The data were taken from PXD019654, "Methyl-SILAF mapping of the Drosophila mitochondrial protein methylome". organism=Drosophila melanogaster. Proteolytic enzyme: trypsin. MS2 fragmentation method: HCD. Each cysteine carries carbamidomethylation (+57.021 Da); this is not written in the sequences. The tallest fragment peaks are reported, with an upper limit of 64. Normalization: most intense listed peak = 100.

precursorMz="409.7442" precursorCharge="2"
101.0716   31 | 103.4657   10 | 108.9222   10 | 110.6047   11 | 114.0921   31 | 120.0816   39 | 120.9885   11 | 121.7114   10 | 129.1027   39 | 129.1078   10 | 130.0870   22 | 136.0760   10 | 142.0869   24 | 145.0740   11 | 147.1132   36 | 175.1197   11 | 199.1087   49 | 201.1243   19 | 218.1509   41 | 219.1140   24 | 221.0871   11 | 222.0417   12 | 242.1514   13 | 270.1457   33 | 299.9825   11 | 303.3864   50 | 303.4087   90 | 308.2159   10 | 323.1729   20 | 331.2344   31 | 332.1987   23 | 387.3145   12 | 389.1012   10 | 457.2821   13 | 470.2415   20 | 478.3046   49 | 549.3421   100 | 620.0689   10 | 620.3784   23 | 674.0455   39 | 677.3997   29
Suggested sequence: [Formyl]-IGAAFLAK
Posterior probability: 85%
Also possible: none
Elemental formula: C39H63N9O10; Calculated monoisotopic mass: 817.4698 Da; Mass error: +5.0 ppm; Intensity explained: 63%; Bond coverage: 7 of 7
Peak identities:
101.0716   31 unassigned | 103.4657   10 unassigned | 108.9222   10 unassigned | 110.6047   11 unassigned | 114.0921   31 a1 | 120.0816   39 imm. F | 120.9885   11 unassigned | 121.7114   10 unassigned | 129.1027   39 y1-H2O | 129.1078   10 unassigned | 130.0870   22 y1-NH3 | 136.0760   10 unassigned | 142.0869   24 b1 | 145.0740   11 unassigned | 147.1132   36 y1 | 175.1197   11 unassigned | 199.1087   49 b2 | 201.1243   19 y2-NH3 | 218.1509   41 y2 | 219.1140   24 int. AF | 221.0871   11 unassigned | 222.0417   12 unassigned | 242.1514   13 a3 | 270.1457   33 b3 | 299.9825   11 unassigned | 303.3864   50 unassigned | 303.4087   90 unassigned | 308.2159   10 unassigned | 323.1729   20 b4-H2O | 331.2344   31 y3 | 332.1987   23 int. AFL | 387.3145   12 unassigned | 389.1012   10 unassigned | 457.2821   13 unassigned | 470.2415   20 b5-H2O | 478.3046   49 y4 | 549.3421   100 y5 | 620.0689   10 unassigned | 620.3784   23 y6 | 674.0455   39 unassigned | 677.3997   29 y7